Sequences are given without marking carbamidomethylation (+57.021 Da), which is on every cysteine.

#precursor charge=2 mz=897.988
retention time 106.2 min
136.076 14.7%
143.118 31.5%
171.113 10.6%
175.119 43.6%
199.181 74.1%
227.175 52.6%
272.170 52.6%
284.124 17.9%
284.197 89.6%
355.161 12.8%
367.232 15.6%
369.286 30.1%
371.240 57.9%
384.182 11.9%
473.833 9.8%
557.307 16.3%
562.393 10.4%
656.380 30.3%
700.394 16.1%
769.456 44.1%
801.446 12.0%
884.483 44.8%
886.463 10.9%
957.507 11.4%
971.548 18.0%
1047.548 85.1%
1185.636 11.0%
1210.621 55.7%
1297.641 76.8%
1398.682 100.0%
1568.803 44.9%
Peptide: ILGLTSYYDIVADVPR - confident
Mods: none | Molecular formula: C83H131N19O25 | Calculated mass: 1793.9564 Da | Intensity explained: 83% | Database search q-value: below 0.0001 | Neutral mass: 1793.961 Da | Residues whose order the peaks leave open: A12-D13
Ions assigned: 175.12: y1; 272.17: y2; 371.24: y3; 557.31: y5; 656.38: y6; 769.46: y7; 884.48: y8; 1047.55: y9; 1210.62: y10; 1297.64: y11; 1398.68: y12; 1568.80: y14; 227.18: b2; 284.20: b3; 199.18: a2; 143.12: LG-CO internal; 171.11: LG internal; 136.08: immonium Y

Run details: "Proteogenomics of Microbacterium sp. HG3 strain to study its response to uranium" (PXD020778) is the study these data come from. In terms of species, the sample is from Microbacterium sp. The study examines the proteome of Microbacterium sp. HG3 exposed to 10 µM uranyl nitrate compared with unexposed control cultures. Samples were taken 30 min, 4 h and 24 h after exposure, and spectra were searched against a protein database derived from the strain's complete genome. Recorded for this sample: strain: HG3. Enzymatic digestion was performed using trypsin. Recorded on Q Exactive HF.